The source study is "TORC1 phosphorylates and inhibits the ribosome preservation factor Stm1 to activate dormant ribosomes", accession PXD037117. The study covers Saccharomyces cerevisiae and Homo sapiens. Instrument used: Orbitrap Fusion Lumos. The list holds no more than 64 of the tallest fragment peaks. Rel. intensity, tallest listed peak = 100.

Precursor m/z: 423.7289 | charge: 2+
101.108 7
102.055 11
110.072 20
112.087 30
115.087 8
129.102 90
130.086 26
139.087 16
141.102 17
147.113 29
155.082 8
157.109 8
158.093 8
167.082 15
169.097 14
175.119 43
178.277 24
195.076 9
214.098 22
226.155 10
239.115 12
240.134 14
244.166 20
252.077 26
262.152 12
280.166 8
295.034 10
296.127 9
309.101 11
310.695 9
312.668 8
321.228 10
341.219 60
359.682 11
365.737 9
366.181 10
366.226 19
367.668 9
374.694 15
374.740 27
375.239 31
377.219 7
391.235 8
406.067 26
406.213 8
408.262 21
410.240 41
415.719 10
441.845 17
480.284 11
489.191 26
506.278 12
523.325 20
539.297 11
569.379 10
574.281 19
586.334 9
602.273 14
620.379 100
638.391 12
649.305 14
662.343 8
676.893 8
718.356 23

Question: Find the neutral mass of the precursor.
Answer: It comes to 845.443 Da, via (m/z − 1.00728) × 2.

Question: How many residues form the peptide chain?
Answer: A total of 7 residues.

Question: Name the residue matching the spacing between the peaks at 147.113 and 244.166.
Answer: Gap of 97.053 observed, consistent with residue mass 97.053 for proline (P).

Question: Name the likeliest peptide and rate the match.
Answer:
- KPLS[Phospho]PPK, probability 0.99

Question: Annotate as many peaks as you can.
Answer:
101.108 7 a1
102.055 11 none
110.072 20 none
112.087 30 none
115.087 8 none
129.102 90 y1-H2O
130.086 26 y1-NH3
139.087 16 none
141.102 17 none
147.113 29 y1
155.082 8 none
157.109 8 none
158.093 8 none
167.082 15 none
169.097 14 none
175.119 43 none
178.277 24 none
195.076 9 none
214.098 22 none
226.155 10 b2
239.115 12 none
240.134 14 none
244.166 20 y2
252.077 26 none
262.152 12 none
280.166 8 none
295.034 10 none
296.127 9 none
309.101 11 none
310.695 9 y6-H3PO4 2+
312.668 8 none
321.228 10 b3-H2O
341.219 60 y3
359.682 11 y6 2+
365.737 9 none
366.181 10 none
366.226 19 none
367.668 9 none
374.694 15 none
374.740 27 parent-H3PO4 2+
375.239 31 none
377.219 7 none
391.235 8 none
406.067 26 none
406.213 8 none
408.262 21 b4-H3PO4
410.240 41 y4-H3PO4
415.719 10 none
441.845 17 none
480.284 11 none
489.191 26 none
506.278 12 none
523.325 20 y5-H3PO4
539.297 11 none
569.379 10 none
574.281 19 none
586.334 9 none
602.273 14 none
620.379 100 y6-H3PO4
638.391 12 none
649.305 14 none
662.343 8 none
676.893 8 none
718.356 23 y6

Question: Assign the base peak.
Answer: The ion at m/z 620.379 is y6-H3PO4, corresponding to the last 6 residues (PLSPPK), charge 1+ after loss of phosphoric acid.

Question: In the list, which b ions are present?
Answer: b2.